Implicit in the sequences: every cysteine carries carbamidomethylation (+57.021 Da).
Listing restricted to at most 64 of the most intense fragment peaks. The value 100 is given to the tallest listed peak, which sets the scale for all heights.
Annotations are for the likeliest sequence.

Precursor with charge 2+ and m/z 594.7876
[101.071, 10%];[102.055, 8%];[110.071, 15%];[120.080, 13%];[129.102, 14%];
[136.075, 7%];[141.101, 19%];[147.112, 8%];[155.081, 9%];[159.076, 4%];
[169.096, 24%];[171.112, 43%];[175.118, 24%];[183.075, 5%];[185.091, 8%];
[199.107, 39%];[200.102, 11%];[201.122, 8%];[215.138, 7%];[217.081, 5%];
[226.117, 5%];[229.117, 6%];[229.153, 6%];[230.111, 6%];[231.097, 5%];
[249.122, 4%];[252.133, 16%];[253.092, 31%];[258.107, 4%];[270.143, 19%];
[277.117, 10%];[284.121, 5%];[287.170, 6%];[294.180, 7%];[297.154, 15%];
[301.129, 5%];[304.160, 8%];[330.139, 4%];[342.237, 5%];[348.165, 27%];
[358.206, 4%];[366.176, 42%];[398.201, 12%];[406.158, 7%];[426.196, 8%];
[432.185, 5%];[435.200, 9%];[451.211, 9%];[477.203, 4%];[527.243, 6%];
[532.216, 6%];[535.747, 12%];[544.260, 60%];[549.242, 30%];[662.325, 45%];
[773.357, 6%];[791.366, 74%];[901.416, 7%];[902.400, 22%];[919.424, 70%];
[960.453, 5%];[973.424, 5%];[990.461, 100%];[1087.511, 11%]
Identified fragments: y1 +R = 175.118, y2 +E = 304.160, y3 +M = 435.200, y4 +N = 549.242, y5 +L = 662.325, y6 +E = 791.366, y7 +Q = 919.424, y8 +A = 990.461, y9 +P = 1087.511, y9²⁺ = 544.260, b2 +TP = 199.107, b3 +A = 270.143, b4 +Q = 398.201, b5 +E = 527.243, y4-NH3 = 532.216, y6-H2O = 773.357, y7-H2O = 901.416, y7-NH3 = 902.400, y7-H2O²⁺ = 451.211, y9-NH3²⁺ = 535.747, b3-H2O = 252.133, a2 = 171.112, internal PA-CO = 141.101, internal PA = 169.096, internal AQ = 200.102, internal QE-CO = 230.111, internal QE = 258.107, internal PAQ = 297.154, internal PAQE = 426.196, immonium Q = 101.071, immonium E = 102.055
Assignment: TPAQELNMER
P(correct): 99%
Chemical formula: C48H81N15O18S; Calculated monoisotopic mass: 1187.5605 Da; Precursor mass error: +0.1 ppm; Share of listed intensity explained: 71%; Bonds covered: 9 of 9; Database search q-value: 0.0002; Protein: Metalloendopeptidase (LOC116301183, A0A6P8IH27); Location: 50-59

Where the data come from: Material from Actinia fragacea was analysed. The sample: extract: SDT buffer protein extract, trypsin digest. Proteins were subjected to digestion with trypsin. Spectra were acquired on Q Exactive HF.